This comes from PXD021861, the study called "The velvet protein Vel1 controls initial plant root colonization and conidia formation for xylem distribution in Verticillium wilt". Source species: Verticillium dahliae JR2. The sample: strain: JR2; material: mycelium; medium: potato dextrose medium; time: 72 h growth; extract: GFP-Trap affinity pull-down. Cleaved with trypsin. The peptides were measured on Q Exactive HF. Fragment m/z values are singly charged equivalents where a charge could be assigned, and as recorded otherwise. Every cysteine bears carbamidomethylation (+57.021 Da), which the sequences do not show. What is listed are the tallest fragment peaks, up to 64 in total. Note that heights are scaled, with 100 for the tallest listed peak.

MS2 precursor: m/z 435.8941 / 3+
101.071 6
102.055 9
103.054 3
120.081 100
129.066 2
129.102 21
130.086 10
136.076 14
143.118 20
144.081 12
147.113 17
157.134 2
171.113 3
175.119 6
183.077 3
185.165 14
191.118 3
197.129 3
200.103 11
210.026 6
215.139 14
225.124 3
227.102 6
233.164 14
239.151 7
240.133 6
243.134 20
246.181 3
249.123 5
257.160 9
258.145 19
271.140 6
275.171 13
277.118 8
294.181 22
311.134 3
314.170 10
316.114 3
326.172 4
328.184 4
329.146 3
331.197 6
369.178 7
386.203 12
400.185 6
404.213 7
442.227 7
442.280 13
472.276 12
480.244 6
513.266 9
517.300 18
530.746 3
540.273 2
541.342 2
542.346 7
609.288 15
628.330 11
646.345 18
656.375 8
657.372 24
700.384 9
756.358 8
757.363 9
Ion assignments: 147.113 is y1, 275.171 is y2, 404.213 is y3, 517.300 is y4, 646.345 is y5, 243.134 is b2, 314.170 is b3, 442.227 is b4, 513.266 is b5, 129.102 is y1-H2O, 130.086 is y1-NH3, 257.160 is y2-H2O, 258.145 is y2-NH3, 386.203 is y3-H2O, 628.330 is y5-H2O, 225.124 is b2-H2O, 215.139 is a2, 200.103 is int. AQ, 249.123 is int. FE-CO, 271.140 is int. AQA, 277.118 is int. FE, 311.134 is int. EAQ-H2O, 329.146 is int. EAQ, 400.185 is int. EAQA, 101.071 is immonium Q, 102.055 is immonium E, 120.081 is immonium F
Shortlist:
1. LEAQAFELEQK (99%)
Modifications: none; Formula: C58H92N14O20; Theoretical neutral mass: 1304.6612 Da; Precursor error: -0.6 ppm; Cleavages seen: 9 of 10; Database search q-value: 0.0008; From protein: ATP synthase subunit 4 (BJF96_g2123, A0A2J8DAR9); Protein positions: 166-176; Taxon: Verticillium dahliae; Neutral mass: 1304.660 Da